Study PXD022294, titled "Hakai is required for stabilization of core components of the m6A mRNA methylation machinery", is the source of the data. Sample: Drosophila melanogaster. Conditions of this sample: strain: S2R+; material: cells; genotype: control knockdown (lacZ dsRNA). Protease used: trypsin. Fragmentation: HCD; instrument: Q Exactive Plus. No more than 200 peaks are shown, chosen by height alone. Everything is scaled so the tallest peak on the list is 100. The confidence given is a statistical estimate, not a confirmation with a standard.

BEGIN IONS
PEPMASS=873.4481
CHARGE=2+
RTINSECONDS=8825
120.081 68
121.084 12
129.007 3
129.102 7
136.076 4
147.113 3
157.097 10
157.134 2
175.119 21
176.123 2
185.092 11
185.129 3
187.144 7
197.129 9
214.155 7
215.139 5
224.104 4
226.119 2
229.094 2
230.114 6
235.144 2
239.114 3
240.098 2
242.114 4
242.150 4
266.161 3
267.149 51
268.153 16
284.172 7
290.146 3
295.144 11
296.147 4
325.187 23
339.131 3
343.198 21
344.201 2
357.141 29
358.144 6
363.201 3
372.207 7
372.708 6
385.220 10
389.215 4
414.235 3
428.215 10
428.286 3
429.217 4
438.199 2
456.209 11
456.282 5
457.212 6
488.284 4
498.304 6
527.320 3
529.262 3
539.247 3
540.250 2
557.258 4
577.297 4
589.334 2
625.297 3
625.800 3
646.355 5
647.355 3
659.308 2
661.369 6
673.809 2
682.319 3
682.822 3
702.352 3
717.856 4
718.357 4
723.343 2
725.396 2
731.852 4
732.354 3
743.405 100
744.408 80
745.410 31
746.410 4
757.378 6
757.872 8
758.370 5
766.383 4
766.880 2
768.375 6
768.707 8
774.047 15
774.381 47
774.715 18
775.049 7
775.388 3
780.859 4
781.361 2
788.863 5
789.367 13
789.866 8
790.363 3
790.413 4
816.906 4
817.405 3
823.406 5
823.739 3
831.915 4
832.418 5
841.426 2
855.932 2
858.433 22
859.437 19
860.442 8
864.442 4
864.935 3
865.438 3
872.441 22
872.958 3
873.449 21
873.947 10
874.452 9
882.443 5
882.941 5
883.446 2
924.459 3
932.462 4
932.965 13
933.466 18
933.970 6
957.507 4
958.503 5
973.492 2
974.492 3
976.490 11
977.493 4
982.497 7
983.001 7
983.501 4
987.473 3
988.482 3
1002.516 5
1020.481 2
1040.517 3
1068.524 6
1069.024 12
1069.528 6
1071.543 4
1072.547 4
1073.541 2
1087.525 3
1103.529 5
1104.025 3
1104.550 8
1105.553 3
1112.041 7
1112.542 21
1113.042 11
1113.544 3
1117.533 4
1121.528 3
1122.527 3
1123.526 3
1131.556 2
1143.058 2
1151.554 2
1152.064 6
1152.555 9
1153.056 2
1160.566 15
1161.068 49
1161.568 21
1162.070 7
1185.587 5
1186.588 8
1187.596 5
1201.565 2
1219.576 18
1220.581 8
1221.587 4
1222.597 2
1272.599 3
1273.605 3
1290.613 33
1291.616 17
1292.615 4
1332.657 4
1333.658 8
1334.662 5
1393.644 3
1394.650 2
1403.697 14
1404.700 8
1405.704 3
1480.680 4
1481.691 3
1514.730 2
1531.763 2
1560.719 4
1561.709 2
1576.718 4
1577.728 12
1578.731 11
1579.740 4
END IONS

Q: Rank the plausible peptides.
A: LTQIADQWEYLTHK (very strong, 99%)

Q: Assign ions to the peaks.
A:
y1-H2O 129.102
immonium Y 136.076
y1 147.113
a2 187.144
b2-H2O 197.129
b2 215.139
y2-H2O 266.161
y2 284.172
b3-H2O 325.187
b3 343.198
b3 isotope 344.201
y3 385.220
TQIA internal 414.235
QIAD internal 428.215
a4 428.286
QIAD internal isotope 429.217
b4 456.282
y4 498.304
b5 527.320
y5 661.369
y11++ 702.352
y12-H2O++ 757.378
y12-NH3++ 757.872
y12-NH3++ isotope 758.370
y12++ 766.383
y12++ isotope 766.880
y6 790.413
y13++ 816.906
y13++ isotope 817.405
p-H2O++ 864.442
p++ 873.449
p++ isotope 873.947
p++ 2nd isotope 874.452
y7 976.490
y7 isotope 977.493
y8-NH3 1087.525
y8 1104.550
y8 isotope 1105.553
y9-H2O 1201.565
y9 1219.576
y9 isotope 1220.581
y9 2nd isotope 1221.587
y9 3rd isotope 1222.597
y10-H2O 1272.599
y10-H2O isotope 1273.605
y10 1290.613
y10 isotope 1291.616
y10 2nd isotope 1292.615
y11 1403.697
y11 isotope 1404.700
y11 2nd isotope 1405.704
y12-NH3 1514.730
y12 1531.763

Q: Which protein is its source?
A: Spectrin alpha chain (alpha-Spec, P13395), residues 1581 to 1594.

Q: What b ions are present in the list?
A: b2, b3, b4 and b5.